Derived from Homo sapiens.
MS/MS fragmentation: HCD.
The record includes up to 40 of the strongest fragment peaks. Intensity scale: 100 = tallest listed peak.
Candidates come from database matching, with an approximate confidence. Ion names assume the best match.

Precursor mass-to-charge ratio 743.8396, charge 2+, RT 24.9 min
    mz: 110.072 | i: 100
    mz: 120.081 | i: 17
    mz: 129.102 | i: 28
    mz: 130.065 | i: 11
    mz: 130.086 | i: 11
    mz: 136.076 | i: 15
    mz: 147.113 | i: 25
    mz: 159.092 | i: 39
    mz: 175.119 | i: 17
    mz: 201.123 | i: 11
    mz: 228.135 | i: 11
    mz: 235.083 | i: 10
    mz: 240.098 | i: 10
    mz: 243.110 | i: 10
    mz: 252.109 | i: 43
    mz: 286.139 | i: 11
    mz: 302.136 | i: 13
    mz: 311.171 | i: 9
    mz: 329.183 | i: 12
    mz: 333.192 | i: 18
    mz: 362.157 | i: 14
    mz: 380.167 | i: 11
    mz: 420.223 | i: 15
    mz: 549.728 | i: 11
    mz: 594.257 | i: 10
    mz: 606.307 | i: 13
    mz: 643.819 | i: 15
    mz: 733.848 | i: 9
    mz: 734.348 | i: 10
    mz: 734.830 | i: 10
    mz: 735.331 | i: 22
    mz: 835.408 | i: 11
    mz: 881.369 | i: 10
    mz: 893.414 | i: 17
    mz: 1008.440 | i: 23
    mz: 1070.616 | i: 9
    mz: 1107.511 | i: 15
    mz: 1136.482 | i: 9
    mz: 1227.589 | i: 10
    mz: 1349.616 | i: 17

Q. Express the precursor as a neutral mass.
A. Neutral mass = 2 × (m/z − 1.00728) = 1485.665 Da.

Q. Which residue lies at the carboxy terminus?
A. K, lysine.

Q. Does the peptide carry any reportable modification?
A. Yes, the peptide bears deamidation on N5.

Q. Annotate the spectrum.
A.
- 110.072: imm. H
- 129.102: y1-H2O
- 130.086: y1-NH3
- 147.113: y1
- 159.092: imm. W
- 228.135: QV internal
- 235.083: b2-NH3
- 243.110: NQ internal
- 252.109: b2
- 333.192: y2
- 362.157: b3-H2O
- 380.167: b3
- 420.223: y3
- 594.257: b5
- 606.307: y4
- 734.830: p-H2O^2
- 881.369: b8
- 893.414: y7
- 1008.440: y8
- 1107.511: y9
- 1136.482: b10-H2O
- 1349.616: y11

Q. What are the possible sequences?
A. HNQVN(+0.98)GTEWSWK
Confidence: 99%
Also possible: none close

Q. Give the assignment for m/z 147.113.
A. m/z 147.113: y1, the last residue (K), charge 1+.

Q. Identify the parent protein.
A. Exportin-1 (XPO1, O14980), residues 481 to 492.